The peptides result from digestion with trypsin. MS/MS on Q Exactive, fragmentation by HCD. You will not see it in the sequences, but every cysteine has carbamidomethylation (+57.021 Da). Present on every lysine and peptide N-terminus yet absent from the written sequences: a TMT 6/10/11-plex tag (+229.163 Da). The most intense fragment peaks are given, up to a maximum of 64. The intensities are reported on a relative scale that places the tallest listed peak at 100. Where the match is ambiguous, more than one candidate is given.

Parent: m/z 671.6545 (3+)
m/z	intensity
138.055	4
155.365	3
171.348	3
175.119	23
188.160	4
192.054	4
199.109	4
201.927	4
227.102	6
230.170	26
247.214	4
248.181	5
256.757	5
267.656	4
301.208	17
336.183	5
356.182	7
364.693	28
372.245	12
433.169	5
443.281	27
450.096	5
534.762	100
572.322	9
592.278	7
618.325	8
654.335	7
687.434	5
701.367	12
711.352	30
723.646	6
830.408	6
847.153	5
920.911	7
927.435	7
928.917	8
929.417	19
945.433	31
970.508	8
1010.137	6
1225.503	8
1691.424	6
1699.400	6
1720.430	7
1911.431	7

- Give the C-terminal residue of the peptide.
  Arginine (R)

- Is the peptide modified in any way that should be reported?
  No modifications to list.

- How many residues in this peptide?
  It contains 17 residues.

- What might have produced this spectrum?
  AAAEEEDGGPEGPNRER
Certainty: 99%
Other candidates: n/a

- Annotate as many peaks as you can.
  175.119 = y1 +R; 336.183 = y5^2+; 364.693 = y6^2+ +G; 534.762 = y10^2+; 592.278 = y11^2+ +D; 301.208 = b1 +A; 372.245 = b2 +A; 443.281 = b3 +A; 572.322 = b4 +E; 701.367 = b5 +E; 830.408 = b6 +E; 945.433 = b7 +D; 654.335 = y5-17; 711.352 = y6-17; 356.182 = y6-17^2+; 199.109 = int PE-28; 227.102 = int PE; 230.170 = cleaved tag

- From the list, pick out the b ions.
  b1, b2, b3, b4, b5, b6 and b7.

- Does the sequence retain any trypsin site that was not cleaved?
  The missed-cleavage count is 1, with no cut after R15.